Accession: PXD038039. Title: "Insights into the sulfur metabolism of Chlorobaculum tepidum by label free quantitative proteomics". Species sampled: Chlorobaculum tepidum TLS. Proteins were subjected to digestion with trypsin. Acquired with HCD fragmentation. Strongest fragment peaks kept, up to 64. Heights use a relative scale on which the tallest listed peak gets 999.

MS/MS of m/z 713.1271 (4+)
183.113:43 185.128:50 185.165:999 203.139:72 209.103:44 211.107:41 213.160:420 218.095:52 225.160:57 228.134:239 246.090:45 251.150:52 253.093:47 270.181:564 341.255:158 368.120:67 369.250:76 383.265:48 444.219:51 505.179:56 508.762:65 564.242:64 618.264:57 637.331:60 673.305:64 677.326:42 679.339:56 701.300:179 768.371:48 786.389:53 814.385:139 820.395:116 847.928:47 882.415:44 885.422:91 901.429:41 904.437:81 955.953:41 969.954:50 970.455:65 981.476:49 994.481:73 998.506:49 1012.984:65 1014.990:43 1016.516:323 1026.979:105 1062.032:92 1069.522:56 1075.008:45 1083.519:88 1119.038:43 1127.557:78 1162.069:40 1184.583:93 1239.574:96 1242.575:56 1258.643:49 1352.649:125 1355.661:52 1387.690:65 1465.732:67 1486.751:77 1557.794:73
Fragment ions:
- a2, 185.165
- b3, 270.181
- b2, 213.160
- y9, 1016.516
- internal LN, 228.134
- internal PVHDDH, 701.300
- a4, 341.255
- y7, 820.395
- y21^2+, 1184.583
- y19^2+, 1062.032
- y20^2+, 1127.557
- y13, 1486.751
- b4, 369.250
- y14, 1557.794
- y2, 203.139
- internal HDD, 368.120
- y9^2+, 508.762
- y12, 1387.690
- internal PVHDD, 564.242
- internal HDDH, 505.179
- internal NM-28, 218.095
- internal LH, 251.150
- y2-18, 185.128
- y11, 1258.643
- y9-18, 998.506
- internal IGVL, 383.265
- internal HD, 253.093
- y15^2+, 847.928
- internal NM, 246.090
- internal HA, 209.103
Call: VIGVLNMTDVLHAVEELPVHDDHIAL, 0.99
Modified residues: none; Chemical formula: C127H205N33O39S; Protein: CBS domain protein (CT2044, Q8KAV7); Position in protein: 123-148; Organism: Chlorobaculum tepidum; Precursor neutral mass: 2848.479 Da; Order taken from the database: V1-I2, T8-L11, E16-L17, P18-V19, H20-I24, A25-L26